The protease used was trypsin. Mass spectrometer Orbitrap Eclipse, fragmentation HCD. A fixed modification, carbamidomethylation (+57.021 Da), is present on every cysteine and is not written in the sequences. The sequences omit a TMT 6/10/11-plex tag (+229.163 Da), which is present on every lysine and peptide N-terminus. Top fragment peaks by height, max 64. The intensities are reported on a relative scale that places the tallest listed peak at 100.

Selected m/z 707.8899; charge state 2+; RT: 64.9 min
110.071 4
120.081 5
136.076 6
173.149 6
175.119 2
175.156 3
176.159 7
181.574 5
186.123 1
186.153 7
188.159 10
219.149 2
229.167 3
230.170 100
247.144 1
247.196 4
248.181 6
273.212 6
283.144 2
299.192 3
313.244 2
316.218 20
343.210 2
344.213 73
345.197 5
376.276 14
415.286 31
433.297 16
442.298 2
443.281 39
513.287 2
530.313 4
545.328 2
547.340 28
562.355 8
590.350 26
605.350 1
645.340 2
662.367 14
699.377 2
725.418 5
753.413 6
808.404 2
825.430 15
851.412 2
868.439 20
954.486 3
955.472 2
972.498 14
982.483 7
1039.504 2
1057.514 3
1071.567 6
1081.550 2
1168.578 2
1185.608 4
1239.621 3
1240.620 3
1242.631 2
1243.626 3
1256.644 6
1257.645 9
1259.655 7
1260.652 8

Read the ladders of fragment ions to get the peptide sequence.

A precursor at m/z 707.8899 with charge 2+ means a neutral mass of 1413.765 Da.

y series, read from the C-terminus, beginning at water plus a proton (19.018):
y1 376.276: +357.258 = K(+229.16)
y2 433.297: +57.021 = G
y3 547.340: +114.043 = N
y4 662.367: +115.027 = D
y5 825.430: +163.063 = Y
y6 972.498: +147.068 = F
y7 1071.567: +99.069 = V
Remainder from the last y ion to MH+: 343.21 = N with the terminal +229.16

b-ion ladder, read starting at the N-terminus, from a single proton (1.007):
b1 344.213: +343.206 = N with the terminal +229.16
b2 443.281: +99.068 = V
b3 590.350: +147.069 = F
b4 753.413: +163.063 = Y
b5 868.439: +115.026 = D
b6 982.483: +114.044 = N
b7 1039.504: +57.021 = G
The whole peptide (MH+ - H2O) lies 357.26 above the last b ion, matching K(+229.16)

Calculated mass 1413.766 Da; matched peptide NVFYDNGK.

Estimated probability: 99%
Explained peaks: 120.081 is F immonium; 136.076 is Y immonium; 219.149 is internal VF-CO; 230.170 is whole tag; 247.144 is internal VF; 316.218 is a1; 344.213 is b1; 376.276 is y1; 415.286 is a2; 433.297 is y2; 443.281 is b2; 530.313 is y3-NH3; 547.340 is y3; 562.355 is a3; 590.350 is b3; 645.340 is y4-NH3; 662.367 is y4; 699.377 is parent-NH3^2; 725.418 is a4; 753.413 is b4; 808.404 is y5-NH3; 825.430 is y5; 851.412 is b5-NH3; 868.439 is b5; 954.486 is y6-H2O; 955.472 is y6-NH3; 972.498 is y6; 982.483 is b6; 1039.504 is b7; 1071.567 is y7